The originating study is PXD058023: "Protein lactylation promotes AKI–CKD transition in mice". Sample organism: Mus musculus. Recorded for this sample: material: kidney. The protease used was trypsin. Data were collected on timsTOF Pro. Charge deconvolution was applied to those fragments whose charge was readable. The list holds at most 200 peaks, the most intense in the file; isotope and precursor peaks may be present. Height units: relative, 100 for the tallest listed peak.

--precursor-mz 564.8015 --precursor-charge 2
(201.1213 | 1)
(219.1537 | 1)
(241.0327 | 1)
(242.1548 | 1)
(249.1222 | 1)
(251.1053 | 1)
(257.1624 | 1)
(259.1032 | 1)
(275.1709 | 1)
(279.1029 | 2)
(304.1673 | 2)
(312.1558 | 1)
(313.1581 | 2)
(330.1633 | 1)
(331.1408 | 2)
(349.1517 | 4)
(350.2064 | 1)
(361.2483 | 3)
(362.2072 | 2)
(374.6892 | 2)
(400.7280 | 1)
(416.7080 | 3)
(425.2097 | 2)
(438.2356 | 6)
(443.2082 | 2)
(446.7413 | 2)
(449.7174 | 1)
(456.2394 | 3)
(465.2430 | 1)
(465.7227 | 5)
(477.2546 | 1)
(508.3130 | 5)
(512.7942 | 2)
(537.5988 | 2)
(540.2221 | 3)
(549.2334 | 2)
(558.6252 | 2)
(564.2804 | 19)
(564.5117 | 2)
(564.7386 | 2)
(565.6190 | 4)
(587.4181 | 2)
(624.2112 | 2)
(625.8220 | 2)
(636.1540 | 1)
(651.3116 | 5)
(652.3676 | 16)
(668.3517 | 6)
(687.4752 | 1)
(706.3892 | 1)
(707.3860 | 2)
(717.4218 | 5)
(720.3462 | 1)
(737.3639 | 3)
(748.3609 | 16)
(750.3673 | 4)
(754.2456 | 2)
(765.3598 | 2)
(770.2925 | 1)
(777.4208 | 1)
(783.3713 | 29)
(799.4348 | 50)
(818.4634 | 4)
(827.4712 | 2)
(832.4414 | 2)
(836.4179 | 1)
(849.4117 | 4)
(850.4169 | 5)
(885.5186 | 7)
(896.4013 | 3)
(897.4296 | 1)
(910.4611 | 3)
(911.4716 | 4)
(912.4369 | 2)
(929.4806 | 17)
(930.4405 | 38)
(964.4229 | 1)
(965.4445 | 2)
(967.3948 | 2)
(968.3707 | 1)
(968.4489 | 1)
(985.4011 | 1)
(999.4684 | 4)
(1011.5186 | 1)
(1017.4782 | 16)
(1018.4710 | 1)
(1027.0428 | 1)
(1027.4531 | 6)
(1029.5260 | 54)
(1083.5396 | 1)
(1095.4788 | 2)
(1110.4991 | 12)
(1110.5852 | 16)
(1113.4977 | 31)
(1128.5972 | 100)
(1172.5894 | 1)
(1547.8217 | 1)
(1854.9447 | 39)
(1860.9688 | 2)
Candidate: VTEFK[hydroxyisobutyryl]YGAK
Certainty: highly likely
Modified residues: hydroxyisobutyrylation on K5
Precursor error: +1.9 ppm
Bonds covered: 6 of 8
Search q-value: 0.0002
Measured neutral mass: 1127.588 Da
Interpreted peaks: 201.12 [b2], 257.16 [y3-H2O], 275.17 [y3], 312.16 [b3-H2O], 330.16 [b3], 438.24 [y4], 652.37 [y5], 799.43 [y6], 836.42 [b6-H2O], 910.46 [y7-H2O], 1011.52 [y8-H2O], 1029.53 [y8], 1128.60 [prec]